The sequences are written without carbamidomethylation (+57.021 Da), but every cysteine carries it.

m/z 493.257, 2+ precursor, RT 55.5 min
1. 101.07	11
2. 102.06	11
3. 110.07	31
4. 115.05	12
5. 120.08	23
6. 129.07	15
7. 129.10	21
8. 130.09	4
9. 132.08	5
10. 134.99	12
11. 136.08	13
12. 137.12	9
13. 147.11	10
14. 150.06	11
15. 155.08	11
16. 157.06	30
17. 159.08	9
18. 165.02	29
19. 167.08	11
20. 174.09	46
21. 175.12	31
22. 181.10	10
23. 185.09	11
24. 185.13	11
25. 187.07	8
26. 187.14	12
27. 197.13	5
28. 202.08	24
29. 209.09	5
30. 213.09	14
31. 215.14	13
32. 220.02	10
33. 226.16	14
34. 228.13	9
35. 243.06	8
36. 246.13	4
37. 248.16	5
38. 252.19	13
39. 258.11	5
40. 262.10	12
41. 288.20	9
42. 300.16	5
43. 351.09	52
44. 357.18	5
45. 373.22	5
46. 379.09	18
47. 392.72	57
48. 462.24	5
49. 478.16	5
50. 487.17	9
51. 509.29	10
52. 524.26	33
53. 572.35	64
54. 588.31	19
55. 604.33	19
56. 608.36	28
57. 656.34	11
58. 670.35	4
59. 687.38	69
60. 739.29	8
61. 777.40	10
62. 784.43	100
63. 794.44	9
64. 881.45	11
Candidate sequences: {"NSPN[Deamidated]GNLIR": 0.99}
Molecular formula: C40H68N14O15; Monoisotopic mass: 984.4989 Da; Intensity explained: 36%; Bonds covered: 5 of 8; Protein's organism: Homo sapiens
Peak labels: a2 (174.09) | y1 (175.12) | b2 (202.08) | y2 (288.20) | y7 2+ (392.72) | y5 (572.35) | y6-NH3 (670.35) | y6 (687.38) | y7 (784.43)

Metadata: The sample was obtained from Homo sapiens. Conditions of this sample: material: cultured cells; method: SILAC triplex (light, medium, heavy), Q Exactive HCD DDA; mixed cell types: embryonic stem cells, embryonic stem cell-derived MSC, bone marrow-derived MSC; extract: chromatin-bound protein fraction; fraction: 4. enzyme=trypsin. Fragmented using HCD.